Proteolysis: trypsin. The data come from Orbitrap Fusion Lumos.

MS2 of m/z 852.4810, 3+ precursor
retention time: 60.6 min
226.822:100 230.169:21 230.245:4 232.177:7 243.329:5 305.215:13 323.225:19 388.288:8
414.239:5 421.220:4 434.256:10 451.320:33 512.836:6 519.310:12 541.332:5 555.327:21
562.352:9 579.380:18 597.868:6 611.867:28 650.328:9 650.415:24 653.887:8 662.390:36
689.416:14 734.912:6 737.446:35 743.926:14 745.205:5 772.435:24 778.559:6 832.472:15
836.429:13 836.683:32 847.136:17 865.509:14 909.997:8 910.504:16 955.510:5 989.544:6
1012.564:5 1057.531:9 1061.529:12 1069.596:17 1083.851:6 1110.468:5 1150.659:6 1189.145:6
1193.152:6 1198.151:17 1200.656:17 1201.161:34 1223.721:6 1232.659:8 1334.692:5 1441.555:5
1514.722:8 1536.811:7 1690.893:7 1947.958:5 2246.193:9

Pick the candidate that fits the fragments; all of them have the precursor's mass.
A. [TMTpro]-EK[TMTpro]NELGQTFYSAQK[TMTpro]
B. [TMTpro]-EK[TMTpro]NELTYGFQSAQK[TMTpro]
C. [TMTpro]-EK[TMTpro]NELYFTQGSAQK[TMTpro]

Option B. Matched b and y fragment ions: 8 for A, 15 for B and 8 for C.

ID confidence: 99%
Peaks accounted for:
451.320  y1
579.380  y2
650.415  y3
737.446  y4
865.509  y5
1012.564  y6
1069.596  y7
1232.659  y8
434.256  b1
555.327  b4^2+
611.867  b5^2+
662.390  b6^2+
743.926  b7^2+
772.435  b8^2+
909.997  b10^2+
562.352  y2-NH3
836.429  y12-H2O^2+
734.912  b7-H2O^2+
305.215  whole tag
910.504  b10^2+ isotope